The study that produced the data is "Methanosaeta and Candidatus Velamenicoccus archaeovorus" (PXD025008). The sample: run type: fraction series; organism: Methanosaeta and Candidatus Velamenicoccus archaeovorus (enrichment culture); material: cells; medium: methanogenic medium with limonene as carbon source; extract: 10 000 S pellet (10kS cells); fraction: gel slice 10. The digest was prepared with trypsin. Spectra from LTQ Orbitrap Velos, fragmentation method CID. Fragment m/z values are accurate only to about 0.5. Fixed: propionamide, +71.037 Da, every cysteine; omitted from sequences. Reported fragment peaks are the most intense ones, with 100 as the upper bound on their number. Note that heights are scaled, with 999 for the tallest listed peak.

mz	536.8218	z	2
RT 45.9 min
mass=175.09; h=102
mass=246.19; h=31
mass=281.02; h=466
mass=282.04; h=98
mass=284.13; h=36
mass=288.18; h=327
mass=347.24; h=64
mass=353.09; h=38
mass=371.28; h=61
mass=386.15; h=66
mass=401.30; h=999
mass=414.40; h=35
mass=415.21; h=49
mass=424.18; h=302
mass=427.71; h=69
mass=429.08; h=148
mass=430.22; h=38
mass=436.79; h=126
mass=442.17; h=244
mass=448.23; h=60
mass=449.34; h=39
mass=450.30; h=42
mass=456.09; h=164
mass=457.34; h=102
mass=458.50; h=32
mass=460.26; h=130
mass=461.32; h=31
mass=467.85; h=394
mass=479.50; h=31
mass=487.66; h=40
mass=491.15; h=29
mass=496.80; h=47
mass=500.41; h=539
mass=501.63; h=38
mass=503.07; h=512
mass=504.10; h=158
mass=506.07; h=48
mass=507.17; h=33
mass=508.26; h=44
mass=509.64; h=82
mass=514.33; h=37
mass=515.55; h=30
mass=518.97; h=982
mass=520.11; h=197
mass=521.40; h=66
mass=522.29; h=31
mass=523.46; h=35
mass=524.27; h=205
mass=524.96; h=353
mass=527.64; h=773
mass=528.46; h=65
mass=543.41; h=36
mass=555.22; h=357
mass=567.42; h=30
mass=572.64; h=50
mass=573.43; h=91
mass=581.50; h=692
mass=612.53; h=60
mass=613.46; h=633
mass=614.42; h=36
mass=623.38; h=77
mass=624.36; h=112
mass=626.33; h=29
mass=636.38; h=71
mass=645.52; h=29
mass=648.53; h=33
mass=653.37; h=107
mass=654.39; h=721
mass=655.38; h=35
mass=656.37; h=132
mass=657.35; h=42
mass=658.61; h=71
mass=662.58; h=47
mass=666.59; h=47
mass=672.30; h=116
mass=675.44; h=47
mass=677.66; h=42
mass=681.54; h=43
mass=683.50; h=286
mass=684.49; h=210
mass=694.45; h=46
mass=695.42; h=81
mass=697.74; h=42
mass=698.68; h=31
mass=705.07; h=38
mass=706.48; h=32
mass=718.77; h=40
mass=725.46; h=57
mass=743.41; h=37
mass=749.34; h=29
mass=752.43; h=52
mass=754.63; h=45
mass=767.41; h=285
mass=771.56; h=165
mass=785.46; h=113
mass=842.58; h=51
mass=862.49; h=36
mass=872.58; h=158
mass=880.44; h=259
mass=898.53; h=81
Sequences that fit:
#1 EATSALVLIR (99%)
Mods: none
Calculated monoisotopic mass: 1071.6288 Da
Precursor mass error: +0.2 ppm
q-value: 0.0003
Peak identities: 175.09 y1 | 284.13 b3-H2O | 288.18 y2 | 401.30 y3 | 436.79 y8++ | 442.17 b5-H2O | 460.26 b5 | 461.32 b5 13C | 500.41 y4 | 527.64 parent-H2O++ | 573.43 b6 | 613.46 y5 | 614.42 y5 13C | 654.39 b7-H2O | 655.38 b7-H2O 13C | 672.30 b7 | 684.49 y6 | 767.41 b8-H2O | 771.56 y7 | 785.46 b8 | 872.58 y8 | 880.44 b9-H2O | 898.53 b9